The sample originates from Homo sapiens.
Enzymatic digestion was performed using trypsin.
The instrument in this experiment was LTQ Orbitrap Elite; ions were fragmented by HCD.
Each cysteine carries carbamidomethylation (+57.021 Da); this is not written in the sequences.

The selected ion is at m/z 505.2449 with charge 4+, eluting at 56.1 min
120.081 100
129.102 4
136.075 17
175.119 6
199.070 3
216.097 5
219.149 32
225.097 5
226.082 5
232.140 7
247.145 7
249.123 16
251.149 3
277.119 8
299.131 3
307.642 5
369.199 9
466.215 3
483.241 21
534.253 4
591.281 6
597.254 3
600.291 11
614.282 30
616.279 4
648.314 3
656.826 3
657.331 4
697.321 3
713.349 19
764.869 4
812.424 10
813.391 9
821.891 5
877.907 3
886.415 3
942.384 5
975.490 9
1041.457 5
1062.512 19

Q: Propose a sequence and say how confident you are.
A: VFENTDLHSYVVMNHGR (secure)

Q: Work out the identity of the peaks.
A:
175.12,y1+
232.14,y2+
369.20,y3+
483.24,y4+
614.28,y5+
307.64,y5++
713.35,y6+
812.42,y7+
975.49,y8+
1062.51,y9+
600.29,y10++
656.83,y11++
764.87,y13++
821.89,y14++
886.42,y15++
247.15,b2+
591.28,b5+
466.22,y4-NH3+
597.25,y5-NH3+
299.13,y5-NH3++
648.31,y11-NH3++
877.91,y15-NH3++
219.15,a2+
216.10,int. NT
225.10,int. HS
249.12,int. FE-CO
251.15,int. LH
277.12,int. FE
120.08,imm F
136.08,imm Y
657.33,y11++ iso1